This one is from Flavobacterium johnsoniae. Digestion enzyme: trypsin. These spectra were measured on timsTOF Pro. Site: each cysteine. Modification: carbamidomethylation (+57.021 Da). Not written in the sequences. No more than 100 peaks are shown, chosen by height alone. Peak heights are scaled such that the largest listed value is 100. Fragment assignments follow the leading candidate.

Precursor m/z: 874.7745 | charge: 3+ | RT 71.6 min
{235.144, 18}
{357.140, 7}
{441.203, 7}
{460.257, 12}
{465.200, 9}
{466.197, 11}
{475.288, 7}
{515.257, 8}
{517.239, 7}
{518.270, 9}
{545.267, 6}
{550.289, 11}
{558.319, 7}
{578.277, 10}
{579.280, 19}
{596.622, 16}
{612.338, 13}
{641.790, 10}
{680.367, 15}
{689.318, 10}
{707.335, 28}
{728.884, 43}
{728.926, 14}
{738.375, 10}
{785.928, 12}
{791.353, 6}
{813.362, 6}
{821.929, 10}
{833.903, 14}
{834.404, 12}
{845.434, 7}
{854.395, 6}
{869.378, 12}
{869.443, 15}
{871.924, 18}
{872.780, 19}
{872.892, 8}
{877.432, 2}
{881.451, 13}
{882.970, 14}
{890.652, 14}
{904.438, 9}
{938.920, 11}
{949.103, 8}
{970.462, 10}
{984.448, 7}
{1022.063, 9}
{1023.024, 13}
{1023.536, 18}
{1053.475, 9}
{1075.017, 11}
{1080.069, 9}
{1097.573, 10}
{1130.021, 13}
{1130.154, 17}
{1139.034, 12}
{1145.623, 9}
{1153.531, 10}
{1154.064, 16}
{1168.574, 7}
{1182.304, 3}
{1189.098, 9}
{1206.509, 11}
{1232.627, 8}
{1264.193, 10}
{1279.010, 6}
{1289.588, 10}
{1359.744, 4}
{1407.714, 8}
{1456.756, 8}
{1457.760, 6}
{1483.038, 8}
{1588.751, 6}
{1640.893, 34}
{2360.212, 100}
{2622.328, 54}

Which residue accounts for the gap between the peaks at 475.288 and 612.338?
The separation is 137.050, consistent with histidine (H) at residue mass 137.059.

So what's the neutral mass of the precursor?
(m/z − 1.00728) × 3 = 2621.302 Da.

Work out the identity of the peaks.
475.288 = y4 | 612.338 = y5 | 680.367 = y11^2+ | 1456.756 = y12 | 728.884 = y12^2+ | 1640.893 = y14 | 1023.024 = y17^2+ | 2360.212 = y20 | 465.200 = b4 | 578.277 = b5 | 707.335 = b6 | 854.395 = b7 | 1053.475 = b9 | 689.318 = b6-H2O | 1588.751 = b14-H2O | 235.144 = a2 | 550.289 = a5 | 2622.328 = precursor | 460.257 = internal FQAI | 1457.760 = y12 isotope

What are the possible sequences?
{"YVSDIEFQAIPNTQYQLHINTK": 0.99}